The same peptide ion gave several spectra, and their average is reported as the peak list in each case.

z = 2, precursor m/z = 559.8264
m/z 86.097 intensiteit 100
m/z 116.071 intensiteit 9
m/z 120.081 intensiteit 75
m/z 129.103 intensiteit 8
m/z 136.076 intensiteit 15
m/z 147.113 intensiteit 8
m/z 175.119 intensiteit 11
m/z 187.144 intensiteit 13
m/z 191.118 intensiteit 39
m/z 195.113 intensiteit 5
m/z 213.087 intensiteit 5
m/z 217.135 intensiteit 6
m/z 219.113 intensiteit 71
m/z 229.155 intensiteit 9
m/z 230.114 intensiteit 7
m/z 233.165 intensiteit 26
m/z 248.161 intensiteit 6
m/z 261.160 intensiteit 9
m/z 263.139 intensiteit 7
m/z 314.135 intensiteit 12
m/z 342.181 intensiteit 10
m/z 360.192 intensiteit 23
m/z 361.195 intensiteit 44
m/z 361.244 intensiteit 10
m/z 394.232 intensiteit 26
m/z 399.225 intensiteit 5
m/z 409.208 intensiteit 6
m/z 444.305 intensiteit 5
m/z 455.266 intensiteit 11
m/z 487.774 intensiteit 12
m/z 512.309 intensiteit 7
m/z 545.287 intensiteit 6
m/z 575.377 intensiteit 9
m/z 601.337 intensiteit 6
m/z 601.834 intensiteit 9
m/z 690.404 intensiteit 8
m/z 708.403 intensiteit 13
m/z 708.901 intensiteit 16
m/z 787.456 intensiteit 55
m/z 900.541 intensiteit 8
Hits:
#1 FALPDTILTK 99%
Mods: none; Formula: C53H87N11O15; Calculated monoisotopic mass: 1117.6383 Da; Explained intensity: 60%
Peak identities: immonium L/I at 86.097 | immonium F at 120.081 | y1-H2O+ at 129.103 | y1+ at 147.113 | a2+ at 191.118 | int. PD at 213.087 | b2+ at 219.113 | y2+ at 248.161 | int. PDT at 314.135 | y3+ at 361.244 | y7++ at 394.232 | y5+ at 575.377 | y6+ at 690.404 | y7+ at 787.456 | y8+ at 900.541

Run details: The sample is from Escherichia coli. MS/MS fragmentation: HCD.